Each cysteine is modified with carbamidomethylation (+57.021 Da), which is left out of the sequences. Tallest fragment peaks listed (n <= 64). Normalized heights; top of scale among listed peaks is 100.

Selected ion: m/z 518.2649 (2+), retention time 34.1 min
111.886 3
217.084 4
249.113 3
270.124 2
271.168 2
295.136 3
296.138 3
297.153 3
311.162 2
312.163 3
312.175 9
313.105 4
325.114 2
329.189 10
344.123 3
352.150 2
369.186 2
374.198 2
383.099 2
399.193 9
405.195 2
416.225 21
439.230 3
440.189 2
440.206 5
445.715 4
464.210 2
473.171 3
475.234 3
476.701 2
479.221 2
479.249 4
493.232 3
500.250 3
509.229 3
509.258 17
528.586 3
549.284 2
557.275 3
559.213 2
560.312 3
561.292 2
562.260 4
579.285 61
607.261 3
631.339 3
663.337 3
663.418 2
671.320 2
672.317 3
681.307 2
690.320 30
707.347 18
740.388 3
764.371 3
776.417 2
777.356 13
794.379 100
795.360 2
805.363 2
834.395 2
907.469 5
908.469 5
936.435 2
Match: QISQYSGPR (99%)
Mods: none
Precursor error: +0.7 ppm
Matched intensity: 71%
Cleavages seen: 6 of 8
Taxon: Schizosaccharomyces pombe
Ion assignments: [(312.163, "y(3)-NH3"), (329.189, "y(3)"), (399.193, "y(4)-NH3"), (416.225, "y(4)"), (439.230, "b(4)-H2O"), (440.206, "b(4)-NH3"), (445.715, "y(8)-NH3++"), (509.258, "parent-H2O++"), (562.260, "y(5)-NH3"), (579.285, "y(5)"), (690.320, "b(6)-NH3"), (707.347, "b(6)"), (764.371, "b(7)"), (777.356, "y(7)-NH3"), (794.379, "y(7)"), (907.469, "y(8)"), (908.469, "y(8) isotope")]

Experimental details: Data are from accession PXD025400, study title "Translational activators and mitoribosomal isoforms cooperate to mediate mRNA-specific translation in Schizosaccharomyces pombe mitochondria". Species of origin: Schizosaccharomyces pombe 927. Sample details: material: mitochondria; extract: anti-cMyc immunoprecipitate. The digest was prepared with trypsin. Measurements were performed with timsTOF Pro as the instrument.